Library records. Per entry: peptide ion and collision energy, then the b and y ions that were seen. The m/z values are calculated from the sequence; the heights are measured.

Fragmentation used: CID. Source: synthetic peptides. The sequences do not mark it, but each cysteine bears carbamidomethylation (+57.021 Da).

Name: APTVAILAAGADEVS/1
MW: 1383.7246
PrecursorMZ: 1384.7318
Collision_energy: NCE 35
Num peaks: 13
553.334 20 b6
577.246 10 y6
648.284 50 y7
666.419 80 b7
719.321 80 y8
737.456 130 b8
808.493 110 b9
832.405 20 y9
865.514 130 b10
936.551 160 b11
1051.578 140 b12
1180.621 400 b13
1279.689 999 b14

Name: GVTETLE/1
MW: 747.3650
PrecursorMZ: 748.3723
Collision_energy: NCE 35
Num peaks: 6
362.192 32 y3
387.187 32 b4
488.235 189 b5
491.235 32 y4
592.282 105 y5
601.319 999 b6

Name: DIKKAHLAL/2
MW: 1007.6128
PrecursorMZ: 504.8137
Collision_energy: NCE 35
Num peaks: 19
203.139 40 y2
229.118 40 b2
243.158 10 b4^2
316.223 40 y3
347.206 30 b6^2
357.213 20 b3
390.758 350 y7^2
403.748 310 b7^2
439.266 629 b8^2
447.300 999 y8^2
453.282 70 y4
485.308 30 b4
524.319 50 y5
556.345 30 b5
652.414 140 y6
693.404 60 b6
780.509 150 y7
806.488 60 b7
877.525 30 b8

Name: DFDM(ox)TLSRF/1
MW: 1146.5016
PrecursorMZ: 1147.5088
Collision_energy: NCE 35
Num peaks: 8
522.303 61 y4
623.351 106 y5
626.213 15 b5
739.297 45 b6
770.387 833 y6
885.413 61 y7
982.430 136 b8
1032.482 999 y8

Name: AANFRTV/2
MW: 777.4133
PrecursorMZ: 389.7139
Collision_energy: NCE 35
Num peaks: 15
118.086 20 y1
143.081 280 b2
219.134 70 y2
257.124 90 b3
261.655 60 y4^2
318.677 589 y5^2
331.174 80 b6^2
354.195 100 y6^2
375.235 180 y3
404.193 50 b4
522.303 350 y4
560.294 90 b5
636.346 999 y5
661.342 120 b6
707.383 50 y6